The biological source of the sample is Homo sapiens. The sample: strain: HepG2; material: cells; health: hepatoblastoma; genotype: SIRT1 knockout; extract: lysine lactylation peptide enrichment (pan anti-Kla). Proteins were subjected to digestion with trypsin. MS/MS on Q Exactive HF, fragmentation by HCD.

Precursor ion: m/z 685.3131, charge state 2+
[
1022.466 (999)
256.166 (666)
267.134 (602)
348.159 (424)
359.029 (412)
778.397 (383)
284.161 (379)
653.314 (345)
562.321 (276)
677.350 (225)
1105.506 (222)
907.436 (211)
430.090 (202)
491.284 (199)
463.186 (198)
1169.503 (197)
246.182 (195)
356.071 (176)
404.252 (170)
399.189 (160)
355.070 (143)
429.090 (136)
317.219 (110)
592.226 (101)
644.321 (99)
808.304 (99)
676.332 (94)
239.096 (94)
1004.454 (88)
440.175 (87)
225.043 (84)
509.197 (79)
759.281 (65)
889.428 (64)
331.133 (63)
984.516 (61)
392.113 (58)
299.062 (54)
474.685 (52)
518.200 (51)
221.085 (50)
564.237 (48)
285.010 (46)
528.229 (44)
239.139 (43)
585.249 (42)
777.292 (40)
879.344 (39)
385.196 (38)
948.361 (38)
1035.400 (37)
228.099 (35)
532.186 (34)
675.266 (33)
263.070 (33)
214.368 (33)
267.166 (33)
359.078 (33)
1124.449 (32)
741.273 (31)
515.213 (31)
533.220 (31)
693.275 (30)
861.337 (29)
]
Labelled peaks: 246.182 is y2; 317.219 is y3; 404.252 is y4; 491.284 is y5; 562.321 is y6; 677.350 is y7; 778.397 is y8; 907.436 is y9; 1022.466 is y10; 1169.503 is y11; 585.249 is y11^2; 348.159 is b2; 463.186 is b3; 592.226 is b4; 693.275 is b5; 808.304 is b6; 879.344 is b7; 440.175 is b7^2; 1124.449 is b10; 889.428 is y9-H2O; 1004.454 is y10-H2O; 1105.506 is y11-CH4SO; 284.161 is b2-CH4SO; 331.133 is b2-NH3; 399.189 is b3-CH4SO; 528.229 is b4-CH4SO; 675.266 is b5-H2O; 861.337 is b7-H2O; 948.361 is b8-H2O; 474.685 is b8-H2O^2; 1035.400 is b9-H2O; 518.200 is b9-H2O^2; 564.237 is a4; 653.314 is parent-CH4SO^2; 263.070 is internal M[Oxidation]D; 392.113 is internal M[Oxidation]DE
Peptide candidates:
1. K[Lactyl]M[Oxidation]DETDASSAVK, 75%